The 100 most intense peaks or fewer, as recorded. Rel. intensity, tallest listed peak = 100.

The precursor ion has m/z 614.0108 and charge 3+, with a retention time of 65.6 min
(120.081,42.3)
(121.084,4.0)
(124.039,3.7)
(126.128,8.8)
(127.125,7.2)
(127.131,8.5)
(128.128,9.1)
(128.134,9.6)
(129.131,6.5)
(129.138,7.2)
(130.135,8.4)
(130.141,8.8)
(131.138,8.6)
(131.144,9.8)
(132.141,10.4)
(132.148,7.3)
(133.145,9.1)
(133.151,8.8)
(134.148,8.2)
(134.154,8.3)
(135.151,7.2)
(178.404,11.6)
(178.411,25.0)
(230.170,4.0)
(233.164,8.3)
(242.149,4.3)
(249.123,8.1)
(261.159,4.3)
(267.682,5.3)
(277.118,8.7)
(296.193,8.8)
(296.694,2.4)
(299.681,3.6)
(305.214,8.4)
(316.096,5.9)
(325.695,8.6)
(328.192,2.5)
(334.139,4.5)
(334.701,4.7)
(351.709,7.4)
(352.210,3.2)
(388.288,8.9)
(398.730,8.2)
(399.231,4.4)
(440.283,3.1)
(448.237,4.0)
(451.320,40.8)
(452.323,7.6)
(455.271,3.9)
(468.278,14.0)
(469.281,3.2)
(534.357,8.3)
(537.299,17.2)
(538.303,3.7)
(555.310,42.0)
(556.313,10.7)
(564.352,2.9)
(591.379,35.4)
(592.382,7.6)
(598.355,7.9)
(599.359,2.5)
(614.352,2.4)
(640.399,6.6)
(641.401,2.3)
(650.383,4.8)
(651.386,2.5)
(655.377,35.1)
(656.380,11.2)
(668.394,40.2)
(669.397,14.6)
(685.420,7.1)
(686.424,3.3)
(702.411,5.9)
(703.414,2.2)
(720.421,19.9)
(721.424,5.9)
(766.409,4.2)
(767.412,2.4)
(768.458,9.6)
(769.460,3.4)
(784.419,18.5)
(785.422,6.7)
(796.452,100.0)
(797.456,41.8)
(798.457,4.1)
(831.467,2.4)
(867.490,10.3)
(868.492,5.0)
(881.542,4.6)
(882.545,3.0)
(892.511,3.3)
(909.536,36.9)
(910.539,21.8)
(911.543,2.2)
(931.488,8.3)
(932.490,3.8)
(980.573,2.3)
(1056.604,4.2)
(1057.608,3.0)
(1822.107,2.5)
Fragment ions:
796.452,b4
120.081,immonium F
555.310,b2
797.456,b4 isotope
451.320,y1
668.394,b3
909.536,b5
591.379,y3-64
655.377,y3
910.539,b5 isotope
720.421,y4-64
784.419,y4
537.299,b2-18
669.397,b3 isotope
468.278,b1
656.380,y3 isotope
556.313,b2 isotope
132.141,reporter ion
867.490,y5-64
131.144,reporter ion
768.458,a4
128.134,reporter ion
128.128,reporter ion
133.145,reporter ion
296.193,y3-64^2
126.128,reporter ion
133.151,reporter ion
130.141,reporter ion
277.118,internal FE
131.138,reporter ion
127.131,reporter ion
130.135,reporter ion
305.214,tag ion
931.488,y5
233.164,internal LF-28
534.357,y2-64
134.154,reporter ion
134.148,reporter ion
249.123,internal FE-28
598.355,y2
452.323,y1 isotope
592.382,y3-64 isotope
132.148,reporter ion
129.138,reporter ion
135.151,reporter ion
127.125,reporter ion
785.422,y4 isotope
640.399,a3
129.131,reporter ion
721.424,y4-64 isotope
267.682,y2-64^2
868.492,y5-64 isotope
650.383,b3-18
881.542,a5
334.139,internal FEG
261.159,internal LF
242.149,internal LQ
766.409,y4-18
1056.604,b6
798.457,b4 2nd isotope
121.084,immonium F isotope
932.490,y5 isotope
538.303,b2-18 isotope
299.681,y2^2
769.460,a4 isotope
892.511,b5-17
469.281,b1 isotope
440.283,a1
882.545,a5 isotope
1057.608,b6 isotope
651.386,b3-18 isotope
599.359,y2 isotope
328.192,y3^2
767.412,y4-18 isotope
296.694,y3-64^2 isotope
980.573,y6-64
641.401,a3 isotope
911.543,b5 2nd isotope
Potential peptides:
- [+304.2071]-YSLQLFEGM[+15.9949]K[+304.2071], probability 99%
Molecular formula: C72[13C]14H136N14[15N]4O23S
Calculated monoisotopic mass: 1839.0098 Da
Mass error: +0.4 ppm
Share of listed intensity explained: 87%
Backbone bonds with an ion: 9 of 9
Protein match: Branched-chain-amino-acid aminotransferase, mitochondrial (BCAT2, O15382)
Residues: 97-106
Taxon: Homo sapiens
Neutral mass: 1839.011 Da
Termini: one end was not made by the enzyme
Residues whose order the peaks leave open: none

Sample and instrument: The sample analysed here came from Homo sapiens. Experimental condition: strain: HCT116; material: cell lysate; extract: soluble fraction after 48-58 °C heat gradient; multiplexed treatments: water control, O-acetyl-ADP-ribose, ADP-ribose, nicotinamide, NAD, AMP (1 mM each). Proteins were cut into peptides with trypsin. Tandem mass spectra were obtained on Orbitrap Fusion Lumos by means of HCD fragmentation.